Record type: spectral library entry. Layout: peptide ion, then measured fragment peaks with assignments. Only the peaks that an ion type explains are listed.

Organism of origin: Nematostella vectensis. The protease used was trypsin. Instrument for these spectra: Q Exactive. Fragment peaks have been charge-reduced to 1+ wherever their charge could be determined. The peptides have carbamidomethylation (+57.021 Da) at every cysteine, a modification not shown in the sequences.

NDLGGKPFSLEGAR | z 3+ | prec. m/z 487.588
102.055   42 "imm E"
120.081   100 "imm F"
158.092   18 "y1-NH3"
173.129   16 "int SL-CO"
175.119   125 "y1"
186.124   195 "int GK"
201.123   69 "int SL"
202.082   147 "a2"
212.067   18 "b2-H2O"
213.051   36 "b2-NH3"
217.134   21 "int PF-CO"
230.077   265 "b2"
243.146   83 "int GGK"
245.129   16 "int PF"
303.177   118 "y3"
343.159   82 "b3"
432.220   156 "y4"
502.780   20 "y9²⁺"
545.304   61 "y5"
632.337   127 "y6"
673.850   20 "y13²⁺"
779.400   62 "y7"
858.439   19 "y8-H2O"
876.456   1000 "y8"
1118.596   282 "y11"
1231.680   187 "y12"
Estimated confidence: very high, 99%

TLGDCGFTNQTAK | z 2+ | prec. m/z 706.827
101.071   91 "imm Q"
120.081   18 "imm F"
129.102   67 "y1-H2O"
130.086   47 "y1-NH3"
133.043   51 "imm C(cam)"
147.113   79 "y1"
173.055   11 "int GD"
187.144   1000 "a2"
201.123   12 "y2-NH3"
215.139   266 "b2"
218.059   15 "int CG"
218.150   43 "y2"
272.160   40 "b3"
286.141   17 "int LGD"
319.196   54 "y3"
333.088   31 "int GDC"
387.188   18 "b4"
447.257   41 "y4"
513.739   40 "y9²⁺"
561.299   74 "y5"
662.345   194 "y6"
809.421   67 "y7"
849.413   14 "y8-NH3"
866.433   237 "y8"
1008.447   30 "y9-H2O"
1026.470   128 "y9"
1141.490   23 "y10"
1181.487   42 "y11-NH3"
1198.513   426 "y11"
Estimated confidence: very high, 99%

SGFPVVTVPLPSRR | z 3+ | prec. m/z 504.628
120.081   796 "imm F"
145.061   25 "b2"
175.119   116 "y1"
292.129   29 "b3"
296.196   57 "int PVV"
397.244   52 "int PVVT"
515.307   42 "y4"
551.328   41 "int PLPSR"
708.419   67 "y6-NH3"
725.441   320 "y6"
824.511   51 "y7"
925.557   207 "y8"
1024.626   652 "y9"
1123.694   343 "y10"
1220.746   1000 "y11"
Estimated confidence: very high, 99%

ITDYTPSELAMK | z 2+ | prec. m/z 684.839
129.103   19 "y1-H2O"
130.086   22 "y1-NH3"
136.076   187 "imm Y"
147.113   51 "y1"
187.144   475 "a2"
189.088   16 "int TD-CO"
197.129   82 "b2-H2O"
215.139   354 "b2"
217.082   88 "int TD"
247.108   27 "int YT-H2O"
251.102   115 "int DY-CO"
265.119   62 "int YT"
278.153   46 "y2"
279.097   27 "int DY"
296.125   24 "int PSE-H2O"
312.155   208 "b3-H2O"
314.134   56 "int PSE"
330.165   233 "b3"
349.190   101 "y3"
362.134   50 "int TDY-H2O"
380.145   113 "int TDY"
388.204   57 "y7²⁺"
427.217   86 "int PSEL"
462.274   122 "y4"
481.190   29 "int TDYT"
498.258   92 "int PSELA"
591.319   22 "y5"
594.279   14 "b5"
619.288   20 "y11-H2O²⁺"
629.295   73 "int PSELAM"
678.348   49 "y6"
757.384   24 "y7-H2O"
775.400   1000 "y7"
876.447   376 "y8"
1039.511   242 "y9"
1136.529   17 "y10-H2O"
1154.539   492 "y10"
1255.593   121 "y11"
Estimated confidence: very high, 99%